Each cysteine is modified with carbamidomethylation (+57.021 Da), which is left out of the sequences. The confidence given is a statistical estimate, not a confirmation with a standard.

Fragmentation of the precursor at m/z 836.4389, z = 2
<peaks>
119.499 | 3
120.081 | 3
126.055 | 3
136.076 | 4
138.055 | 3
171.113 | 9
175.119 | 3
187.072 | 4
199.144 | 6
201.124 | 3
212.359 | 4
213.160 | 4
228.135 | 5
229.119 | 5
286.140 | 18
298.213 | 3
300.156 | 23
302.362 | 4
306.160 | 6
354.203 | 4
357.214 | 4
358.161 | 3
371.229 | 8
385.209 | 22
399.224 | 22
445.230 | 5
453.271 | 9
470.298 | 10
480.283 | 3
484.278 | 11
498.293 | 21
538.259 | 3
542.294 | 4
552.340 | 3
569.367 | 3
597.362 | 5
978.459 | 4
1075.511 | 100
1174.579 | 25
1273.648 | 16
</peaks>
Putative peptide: IGEVVVPSEEVVEMR
Conf.: 99%
Alternatives: nothing close
Modifications: none
Elemental formula: C72H122N18O25S
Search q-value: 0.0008
From protein: Transcription termination/antitermination protein NusG (nusG, A0A2S6F5I9)
Protein's organism: Legionella pneumophila
Order not shown by the fragments: I1-G2, S8-E13
Fragment assignments: 171.113 -> b2, 175.119 -> y1, 187.072 -> int GE, 199.144 -> int VV, 201.124 -> int EV-CO, 229.119 -> int EV, 286.140 -> int GEV, 298.213 -> int VVV, 300.156 -> b3, 306.160 -> y2, 358.161 -> int EEV, 371.229 -> a4, 385.209 -> int GEVV, 399.224 -> b4, 470.298 -> a5, 480.283 -> b5-H2O, 498.293 -> b5, 538.259 -> y9++, 569.367 -> a6, 597.362 -> b6, 978.459 -> y8, 1075.511 -> y9, 1174.579 -> y10, 1273.648 -> y11

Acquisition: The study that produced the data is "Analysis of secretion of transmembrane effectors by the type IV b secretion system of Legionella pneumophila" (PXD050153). In terms of species, the sample is from Legionella pneumophila. Proteolytic enzyme: trypsin. Which instrument and fragmentation? Q Exactive and HCD.